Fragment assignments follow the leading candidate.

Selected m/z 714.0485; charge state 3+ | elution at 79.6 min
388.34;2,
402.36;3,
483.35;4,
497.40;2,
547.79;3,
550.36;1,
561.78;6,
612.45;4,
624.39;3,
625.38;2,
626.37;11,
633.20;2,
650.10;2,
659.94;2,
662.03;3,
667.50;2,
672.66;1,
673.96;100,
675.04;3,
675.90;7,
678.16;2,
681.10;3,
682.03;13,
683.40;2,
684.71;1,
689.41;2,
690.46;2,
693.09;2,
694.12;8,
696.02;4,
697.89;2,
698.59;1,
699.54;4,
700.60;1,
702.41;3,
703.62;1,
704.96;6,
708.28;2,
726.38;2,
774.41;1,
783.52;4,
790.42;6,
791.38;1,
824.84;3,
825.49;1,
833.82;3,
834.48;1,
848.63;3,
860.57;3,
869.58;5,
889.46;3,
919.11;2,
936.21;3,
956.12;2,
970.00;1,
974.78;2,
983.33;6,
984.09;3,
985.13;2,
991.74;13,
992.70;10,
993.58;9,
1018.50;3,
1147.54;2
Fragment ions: 689.41: y6, 790.42: y7, 889.46: y8, 1018.50: y9, 626.37: b6(2+), 675.90: b7(2+), 726.38: b8(2+), 783.52: b9(2+), 869.58: b11(2+), 919.11: b12(2+), 791.38: y7 13C
Peptide call: [TMT6plex]-K[TMT6plex]SEW[Trp->Kynurenin]EEVTNTAVER
Confidence in the match: 0.90
Modifications: a TMT 6/10/11-plex tag on the N-terminus, a TMT 6/10/11-plex tag on K1 and oxidation to kynurenine on W4; Precursor mass error: +1.1 ppm; Intensity explained: 15%; Bond coverage: 7 of 13; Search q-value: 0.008; Protein match: Titin (Ttn, A2ASS6); Protein positions: 17332-17345; Species: Mus musculus

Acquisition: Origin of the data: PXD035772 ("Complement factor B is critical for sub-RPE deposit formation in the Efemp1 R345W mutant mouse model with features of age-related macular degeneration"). The analysed material came from Mus musculus. Digestion protease: trypsin. Fragment spectra were generated by CID and measured on Orbitrap Fusion Lumos. The fragment scans are low resolution (about ±0.5 m/z).